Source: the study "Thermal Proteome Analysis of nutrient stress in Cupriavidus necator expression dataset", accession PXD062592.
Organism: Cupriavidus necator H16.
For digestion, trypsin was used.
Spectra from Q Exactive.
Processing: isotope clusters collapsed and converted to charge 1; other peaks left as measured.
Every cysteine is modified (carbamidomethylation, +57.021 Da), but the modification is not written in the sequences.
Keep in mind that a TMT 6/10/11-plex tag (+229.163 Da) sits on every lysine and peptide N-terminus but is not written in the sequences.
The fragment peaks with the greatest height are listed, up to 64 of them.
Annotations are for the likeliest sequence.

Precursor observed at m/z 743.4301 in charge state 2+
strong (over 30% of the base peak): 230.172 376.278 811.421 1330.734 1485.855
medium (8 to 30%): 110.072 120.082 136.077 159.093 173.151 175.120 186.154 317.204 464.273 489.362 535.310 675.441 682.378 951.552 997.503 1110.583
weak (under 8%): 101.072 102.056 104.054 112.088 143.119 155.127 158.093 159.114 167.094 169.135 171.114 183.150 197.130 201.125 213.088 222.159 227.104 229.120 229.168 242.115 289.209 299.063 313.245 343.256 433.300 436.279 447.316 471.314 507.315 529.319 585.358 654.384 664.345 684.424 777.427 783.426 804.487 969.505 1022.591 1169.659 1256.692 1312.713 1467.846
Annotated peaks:
- 376.278: y1
- 489.362: y2
- 675.441: y3
- 804.487: y4
- 951.552: y5
- 1022.591: y6
- 1169.659: y7
- 317.204: b1
- 464.273: b2
- 535.310: b3
- 682.378: b4
- 811.421: b5
- 997.503: b6
- 1110.583: b7
- 289.209: a1
- 436.279: a2
- 507.315: a3
- 654.384: a4
- 783.426: a5
- 969.505: a6
- 1485.855: precursor
- 102.056: immonium E
- 120.082: immonium F
- 159.093: immonium W
- 230.172: cleaved tag
What it could be: {"SFAFEWLK": "confident"}
Explained intensity: 69%; Cleavages seen: 7 of 7; Observed mass: 1484.846 Da; Order taken from the database: none